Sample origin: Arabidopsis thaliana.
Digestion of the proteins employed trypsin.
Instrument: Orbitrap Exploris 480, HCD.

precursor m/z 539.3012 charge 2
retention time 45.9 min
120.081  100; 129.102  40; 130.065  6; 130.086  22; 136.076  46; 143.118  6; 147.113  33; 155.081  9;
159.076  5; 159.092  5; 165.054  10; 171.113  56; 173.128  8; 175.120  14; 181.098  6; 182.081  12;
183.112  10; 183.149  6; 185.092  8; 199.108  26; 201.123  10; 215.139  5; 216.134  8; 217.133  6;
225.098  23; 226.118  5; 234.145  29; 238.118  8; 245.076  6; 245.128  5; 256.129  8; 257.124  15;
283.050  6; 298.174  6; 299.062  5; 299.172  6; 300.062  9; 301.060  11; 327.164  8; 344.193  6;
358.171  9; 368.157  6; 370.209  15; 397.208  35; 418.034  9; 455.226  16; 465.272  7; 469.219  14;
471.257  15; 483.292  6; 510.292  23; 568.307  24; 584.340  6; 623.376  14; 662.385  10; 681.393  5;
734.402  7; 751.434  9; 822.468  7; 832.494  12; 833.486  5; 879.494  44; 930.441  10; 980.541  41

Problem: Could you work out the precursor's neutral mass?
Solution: Neutral mass: 1076.588 Da; formula: (m/z − 1.00728) × 2.

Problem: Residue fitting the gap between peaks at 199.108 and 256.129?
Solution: Subtraction gives 57.021, which matches the residue mass of glycine (G) (57.021).

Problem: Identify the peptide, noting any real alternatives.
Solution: PTGAQIIYSK (99%)

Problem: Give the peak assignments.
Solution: 147.113 (y1 +K), 234.145 (y2 +S), 397.208 (y3 +Y), 510.292 (y4 +I), 623.376 (y5 +I), 751.434 (y6 +Q), 822.468 (y7 +A), 879.494 (y8 +G), 980.541 (y9 +T), 199.108 (b2 +PT), 256.129 (b3 +G), 327.164 (b4 +A), 455.226 (b5 +Q), 568.307 (b6 +I), 681.393 (b7 +I), 129.102 (y1-H2O), 130.086 (y1-NH3), 216.134 (y2-H2O), 734.402 (y6-NH3), 181.098 (b2-H2O), 238.118 (b3-H2O), 171.113 (a2), 299.172 (a4), 159.076 (internal-TG), 257.124 (internal-GAQ), 358.171 (internal-TGAQ), 370.209 (internal-GAQI), 136.076 (immonium Y)